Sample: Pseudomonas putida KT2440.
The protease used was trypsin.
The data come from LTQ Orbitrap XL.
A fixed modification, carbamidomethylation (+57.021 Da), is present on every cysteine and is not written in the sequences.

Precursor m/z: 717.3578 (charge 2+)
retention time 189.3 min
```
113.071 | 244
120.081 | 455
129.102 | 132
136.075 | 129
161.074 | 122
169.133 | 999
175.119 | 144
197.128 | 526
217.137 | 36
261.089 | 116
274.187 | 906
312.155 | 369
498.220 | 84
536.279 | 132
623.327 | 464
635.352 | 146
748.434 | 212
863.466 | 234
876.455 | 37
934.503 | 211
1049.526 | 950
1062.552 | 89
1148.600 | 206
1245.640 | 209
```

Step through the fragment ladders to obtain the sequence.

With m/z 717.3578 and charge 2+, the precursor has a neutral mass of 1432.701 Da.

y series (read from the C-terminus; start 19.018, water plus a proton):
y1 175.119: +156.101 = R
y2 274.187: +99.068 = V
y4 536.279: +262.092 = a gap that may be D + F, or M + M (this step gives no order)
y5 635.352: +99.073 = V
y6 748.434: +113.082 = L/I
y7 863.466: +115.032 = D
y8 934.503: +71.037 = A
y9 1049.526: +115.023 = D
y10 1148.600: +99.074 = V
y11 1245.640: +97.040 = P
Intact peptide (MH+) less the final y ion: 188.07 = a gap that may be G + M, or S + T (this step gives no order)

Together the steps give <gap 188.07>PVDADLV<gap 262.092>VR, with each open stretch written as its mass. Read L as L or I.

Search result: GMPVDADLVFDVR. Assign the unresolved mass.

188.07: GM, 188.062 by calculation
262.092: FD, 262.095 by calculation
The whole peptide comes to 1432.702 Da, against 1432.701 measured.

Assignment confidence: secure
Marked peaks: 175.119 is y1 | 274.187 is y2 | 536.279 is y4 | 635.352 is y5 | 748.434 is y6 | 863.466 is y7 | 934.503 is y8 | 1049.526 is y9 | 1148.600 is y10 | 1245.640 is y11 | 623.327 is y11++ | 161.074 is a2 | 169.133 is int. PV-CO | 197.128 is int. PV | 312.155 is int. PVD | 498.220 is int. PVDAD | 120.081 is imm(F)